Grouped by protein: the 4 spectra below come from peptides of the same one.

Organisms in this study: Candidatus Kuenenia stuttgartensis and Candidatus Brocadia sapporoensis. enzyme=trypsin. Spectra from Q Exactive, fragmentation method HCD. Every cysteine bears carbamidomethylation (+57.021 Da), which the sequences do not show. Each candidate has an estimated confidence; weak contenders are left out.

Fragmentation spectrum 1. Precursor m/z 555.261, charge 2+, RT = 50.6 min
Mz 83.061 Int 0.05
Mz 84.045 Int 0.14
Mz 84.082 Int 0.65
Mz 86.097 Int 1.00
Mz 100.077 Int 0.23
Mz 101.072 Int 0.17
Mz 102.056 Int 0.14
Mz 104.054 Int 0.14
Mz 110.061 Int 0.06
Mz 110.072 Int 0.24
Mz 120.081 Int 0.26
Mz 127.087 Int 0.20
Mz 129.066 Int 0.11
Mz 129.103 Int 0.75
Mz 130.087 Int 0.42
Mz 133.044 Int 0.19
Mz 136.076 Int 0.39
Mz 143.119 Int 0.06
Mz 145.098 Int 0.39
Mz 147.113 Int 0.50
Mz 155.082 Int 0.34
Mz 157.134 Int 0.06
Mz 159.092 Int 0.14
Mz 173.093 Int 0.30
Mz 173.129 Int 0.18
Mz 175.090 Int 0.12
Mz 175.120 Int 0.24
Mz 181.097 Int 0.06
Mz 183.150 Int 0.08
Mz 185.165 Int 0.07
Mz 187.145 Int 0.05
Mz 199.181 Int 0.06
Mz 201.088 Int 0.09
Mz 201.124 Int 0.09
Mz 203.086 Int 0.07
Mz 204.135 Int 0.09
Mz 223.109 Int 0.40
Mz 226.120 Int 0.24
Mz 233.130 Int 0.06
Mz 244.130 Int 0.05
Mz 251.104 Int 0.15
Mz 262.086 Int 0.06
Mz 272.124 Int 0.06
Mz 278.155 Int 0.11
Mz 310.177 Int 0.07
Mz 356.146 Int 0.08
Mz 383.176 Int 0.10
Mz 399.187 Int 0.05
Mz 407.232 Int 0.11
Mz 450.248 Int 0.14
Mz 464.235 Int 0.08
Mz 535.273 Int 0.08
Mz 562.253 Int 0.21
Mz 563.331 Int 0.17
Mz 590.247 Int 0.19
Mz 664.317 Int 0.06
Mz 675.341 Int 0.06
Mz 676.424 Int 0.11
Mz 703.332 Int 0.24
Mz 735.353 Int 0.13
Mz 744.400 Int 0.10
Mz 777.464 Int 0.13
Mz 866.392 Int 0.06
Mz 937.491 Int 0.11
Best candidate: ATAMAEAWMK
Confidence: very high, 99%
Annotated peaks:
- y(1), 147.113
- y(2), 278.155
- y(3), 464.235
- y(4), 535.273
- y(5), 664.317
- y(6), 735.353
- y(7), 866.392
- b(2), 173.093
- b(3), 244.130
- y(1)-18, 129.103
- y(1)-17, 130.087
- b(2)-18, 155.082
- b(3)-18, 226.120
- a(2), 145.098
- internal AEA, 272.124
- imm. E-18, 84.045
- imm. K-17, 84.082
- imm. E, 102.056
- imm. M, 104.054
- imm. W, 159.092

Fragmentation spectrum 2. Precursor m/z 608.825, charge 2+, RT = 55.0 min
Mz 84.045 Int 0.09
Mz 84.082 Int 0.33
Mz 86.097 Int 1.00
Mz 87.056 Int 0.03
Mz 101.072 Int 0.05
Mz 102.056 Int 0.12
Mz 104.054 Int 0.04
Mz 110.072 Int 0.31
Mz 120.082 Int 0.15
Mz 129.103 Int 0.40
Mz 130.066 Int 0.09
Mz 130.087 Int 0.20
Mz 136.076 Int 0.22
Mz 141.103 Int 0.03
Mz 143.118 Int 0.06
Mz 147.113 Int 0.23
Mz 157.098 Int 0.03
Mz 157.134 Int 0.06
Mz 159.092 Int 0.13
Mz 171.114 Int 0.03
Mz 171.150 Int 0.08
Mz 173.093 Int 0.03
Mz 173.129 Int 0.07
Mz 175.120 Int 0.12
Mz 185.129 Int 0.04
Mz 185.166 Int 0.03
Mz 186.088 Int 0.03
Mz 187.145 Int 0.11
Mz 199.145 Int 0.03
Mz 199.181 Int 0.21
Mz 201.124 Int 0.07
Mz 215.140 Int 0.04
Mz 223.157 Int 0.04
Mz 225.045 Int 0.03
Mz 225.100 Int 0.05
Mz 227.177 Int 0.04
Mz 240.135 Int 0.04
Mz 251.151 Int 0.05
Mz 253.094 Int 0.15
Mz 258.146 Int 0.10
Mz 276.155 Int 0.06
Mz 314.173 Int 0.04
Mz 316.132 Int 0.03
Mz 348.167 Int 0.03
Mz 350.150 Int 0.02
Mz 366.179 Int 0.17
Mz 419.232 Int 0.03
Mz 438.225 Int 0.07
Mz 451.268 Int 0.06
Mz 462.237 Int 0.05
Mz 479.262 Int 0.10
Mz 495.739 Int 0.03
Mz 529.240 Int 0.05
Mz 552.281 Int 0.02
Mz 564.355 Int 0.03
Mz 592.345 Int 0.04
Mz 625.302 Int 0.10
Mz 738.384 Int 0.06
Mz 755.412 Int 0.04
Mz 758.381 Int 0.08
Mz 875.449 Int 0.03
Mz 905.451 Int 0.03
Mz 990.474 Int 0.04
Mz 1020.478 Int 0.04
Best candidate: ILDHIYWEK
Confidence: very high, 99%
Annotated peaks:
- y(1), 147.113
- y(2), 276.155
- y(3), 462.237
- y(4), 625.302
- y(5), 738.384
- y(6), 875.449
- y(6)(2+), 438.225
- y(7), 990.474
- y(7)(2+), 495.739
- y(8)(2+), 552.281
- b(2), 227.177
- b(4), 479.262
- b(4)(2+), 240.135
- b(5), 592.345
- b(6), 755.412
- y(1)-18, 129.103
- y(1)-17, 130.087
- y(2)-18, 258.146
- a(2), 199.181
- a(4), 451.268
- a(5), 564.355
- internal HI-28, 223.157
- internal DH-28, 225.100
- internal HI, 251.151
- internal DH, 253.094
- internal WE, 316.132
- internal YW, 350.150
- internal LDH, 366.179
- internal DHIY, 529.240
- imm. E-18, 84.045
- imm. K-17, 84.082
- imm. L/I, 86.097
- imm. E, 102.056
- imm. H, 110.072
- imm. Y, 136.076
- imm. W, 159.092

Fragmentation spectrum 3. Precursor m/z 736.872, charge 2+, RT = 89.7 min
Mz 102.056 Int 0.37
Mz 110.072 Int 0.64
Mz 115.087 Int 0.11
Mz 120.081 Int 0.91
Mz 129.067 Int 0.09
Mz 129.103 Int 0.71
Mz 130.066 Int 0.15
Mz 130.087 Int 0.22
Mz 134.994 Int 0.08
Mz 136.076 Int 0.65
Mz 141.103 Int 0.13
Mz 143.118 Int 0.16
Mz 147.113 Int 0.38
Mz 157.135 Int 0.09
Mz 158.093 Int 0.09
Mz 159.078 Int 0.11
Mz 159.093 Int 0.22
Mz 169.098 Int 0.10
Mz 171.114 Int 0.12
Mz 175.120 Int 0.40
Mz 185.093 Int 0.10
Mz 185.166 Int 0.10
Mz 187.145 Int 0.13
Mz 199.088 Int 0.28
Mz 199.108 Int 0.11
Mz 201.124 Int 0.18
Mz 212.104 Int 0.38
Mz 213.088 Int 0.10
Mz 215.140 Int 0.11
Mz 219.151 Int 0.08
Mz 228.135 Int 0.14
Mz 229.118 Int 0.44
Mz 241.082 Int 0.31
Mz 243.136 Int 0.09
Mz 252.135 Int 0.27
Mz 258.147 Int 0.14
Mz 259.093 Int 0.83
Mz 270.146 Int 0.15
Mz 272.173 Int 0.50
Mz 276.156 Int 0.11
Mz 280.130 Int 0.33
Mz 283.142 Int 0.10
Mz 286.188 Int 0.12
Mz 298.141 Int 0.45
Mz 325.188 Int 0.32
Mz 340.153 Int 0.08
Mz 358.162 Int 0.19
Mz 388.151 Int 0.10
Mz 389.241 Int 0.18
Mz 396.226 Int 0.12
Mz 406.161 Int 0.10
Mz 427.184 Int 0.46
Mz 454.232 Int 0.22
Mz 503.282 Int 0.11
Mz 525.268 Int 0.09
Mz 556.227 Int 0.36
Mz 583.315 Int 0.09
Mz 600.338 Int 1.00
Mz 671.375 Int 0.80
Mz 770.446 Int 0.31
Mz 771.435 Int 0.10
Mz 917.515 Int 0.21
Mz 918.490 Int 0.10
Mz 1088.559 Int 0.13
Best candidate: [Gln->pyro-Glu]-QSVEEFVAPNLEK
Confidence: very high, 99%
Annotated peaks:
- y(1), 147.113
- y(2), 276.156
- y(3), 389.241
- y(4), 503.282
- y(5), 600.338
- y(6), 671.375
- y(7), 770.446
- y(8), 917.515
- b(3), 298.141
- b(4), 427.184
- b(5), 556.227
- y(1)-18, 129.103
- y(1)-17, 130.087
- y(2)-18, 258.147
- y(5)-17, 583.315
- b(3)-18, 280.130
- a(3), 270.146
- internal APN, 283.142
- internal PNL, 325.188
- internal VEE-18, 340.153
- internal VEE, 358.162
- internal EEF-18, 388.151
- internal APNL, 396.226
- internal EEF, 406.161
- internal PNLE, 454.232
- imm. E, 102.056
- imm. F, 120.081

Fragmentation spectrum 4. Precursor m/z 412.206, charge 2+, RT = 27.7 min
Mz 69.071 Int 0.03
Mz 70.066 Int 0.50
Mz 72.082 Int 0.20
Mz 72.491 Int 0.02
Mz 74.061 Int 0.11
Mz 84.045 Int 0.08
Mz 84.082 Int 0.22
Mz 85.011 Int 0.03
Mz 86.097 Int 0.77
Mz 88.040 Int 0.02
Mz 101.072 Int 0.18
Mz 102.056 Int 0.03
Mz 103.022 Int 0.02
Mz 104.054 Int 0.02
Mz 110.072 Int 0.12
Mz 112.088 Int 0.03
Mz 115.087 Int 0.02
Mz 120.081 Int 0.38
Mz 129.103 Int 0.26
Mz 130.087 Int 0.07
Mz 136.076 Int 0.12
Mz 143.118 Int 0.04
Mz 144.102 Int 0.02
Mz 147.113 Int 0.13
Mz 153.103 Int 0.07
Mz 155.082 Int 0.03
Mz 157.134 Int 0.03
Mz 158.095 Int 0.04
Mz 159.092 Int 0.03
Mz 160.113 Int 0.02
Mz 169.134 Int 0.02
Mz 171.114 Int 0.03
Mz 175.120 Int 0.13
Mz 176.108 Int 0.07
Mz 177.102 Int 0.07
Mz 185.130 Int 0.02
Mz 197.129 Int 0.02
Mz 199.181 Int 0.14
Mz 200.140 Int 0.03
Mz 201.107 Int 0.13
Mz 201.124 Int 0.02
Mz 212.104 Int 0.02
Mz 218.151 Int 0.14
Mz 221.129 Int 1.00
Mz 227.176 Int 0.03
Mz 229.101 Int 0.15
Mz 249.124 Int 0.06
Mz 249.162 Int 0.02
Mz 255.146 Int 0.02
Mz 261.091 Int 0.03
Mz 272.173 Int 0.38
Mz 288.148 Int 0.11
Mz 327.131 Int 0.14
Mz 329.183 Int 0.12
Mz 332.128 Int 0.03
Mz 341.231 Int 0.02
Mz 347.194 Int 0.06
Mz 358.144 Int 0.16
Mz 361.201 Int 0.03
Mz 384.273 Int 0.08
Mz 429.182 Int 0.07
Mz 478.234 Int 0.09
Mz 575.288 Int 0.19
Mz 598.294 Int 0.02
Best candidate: TFPMEAK
Confidence: very high, 99%
Annotated peaks:
- y(1), 147.113
- y(2), 218.151
- y(3), 347.194
- y(4), 478.234
- y(5), 575.288
- y(5)(2+), 288.148
- b(2), 249.124
- y(1)-18, 129.103
- y(1)-17, 130.087
- y(2)-18, 200.140
- y(2)-17, 201.124
- y(3)-18, 329.183
- a(1), 74.061
- a(2), 221.129
- internal PM-28, 201.107
- internal PM, 229.101
- internal ME, 261.091
- internal MEA, 332.128
- internal PME, 358.144
- internal PMEA, 429.182
- imm. P, 70.066
- imm. E-18, 84.045
- imm. K-17, 84.082
- imm. E, 102.056
- imm. M, 104.054
- imm. F, 120.081

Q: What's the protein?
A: Globin-sensor domain-containing protein (KsCSTR_03340, Q1PXZ5, Kuenenia stuttgartiensis).

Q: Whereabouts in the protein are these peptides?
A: ATAMAEAWMK (2-11), TFPMEAK (12-18), QSVEEFVAPNLEK (72-84), ILDHIYWEK (85-93).

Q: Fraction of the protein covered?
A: Out of 219 residues, 39; that is 18%.